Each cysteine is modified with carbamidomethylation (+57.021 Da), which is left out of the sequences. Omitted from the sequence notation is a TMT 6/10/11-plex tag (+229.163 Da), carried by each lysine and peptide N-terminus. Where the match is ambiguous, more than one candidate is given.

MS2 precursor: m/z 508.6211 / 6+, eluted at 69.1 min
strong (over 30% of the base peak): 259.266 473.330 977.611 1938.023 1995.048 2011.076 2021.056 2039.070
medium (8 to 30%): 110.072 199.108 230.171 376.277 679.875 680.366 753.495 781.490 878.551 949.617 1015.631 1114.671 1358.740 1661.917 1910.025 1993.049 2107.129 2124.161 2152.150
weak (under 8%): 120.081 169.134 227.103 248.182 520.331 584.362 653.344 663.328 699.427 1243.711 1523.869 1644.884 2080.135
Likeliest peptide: RPQGIPVHEDFRFETIPVPEPK
Probability correct: 99%
PTMs: only the fixed ones
Error: +0.8 ppm
Intensity explained: 83%
Backbone bonds with an ion: 13 of 21
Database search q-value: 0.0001
From protein: Putative NADP-dependent oxidoreductase YfmJ (yfmJ, O34812)
Protein positions: 13-34
Organism: Bacillus subtilis
Precursor neutral mass: 3045.683 Da
Order not shown by the fragments: R1-I5, F11-R12, F13-E14, P17-V18, P19-E20
Assigned peaks:
- 110.072: Imm-H
- 120.081: Imm-F
- 199.108: int. PE-CO
- 227.103: int. PE
- 230.171: tag ion
- 376.277: y1
- 473.330: y2
- 584.362: y3-H2O
- 679.875: b10++
- 680.366: b15+++
- 699.427: y4
- 753.495: a5
- 781.490: b5
- 878.551: b6
- 949.617: a7
- 977.611: b7
- 1114.671: b8
- 1243.711: b9
- 1358.740: b10
- 1644.884: b12-NH3
- 1661.917: b12
- 1910.025: a14
- 1938.023: b14
- 2011.076: a15
- 2021.056: b15-H2O
- 2039.070: b15
- 2124.161: a16
- 2152.150: b16

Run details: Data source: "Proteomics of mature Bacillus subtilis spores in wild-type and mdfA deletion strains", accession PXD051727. Origin (species): Bacillus subtilis PY79. Recorded for this sample: strain: PY79; material: mature spores; extract: high pH reversed-phase peptide fraction; fraction: 5. The proteins had been digested by trypsin. The instrument used was Orbitrap Fusion.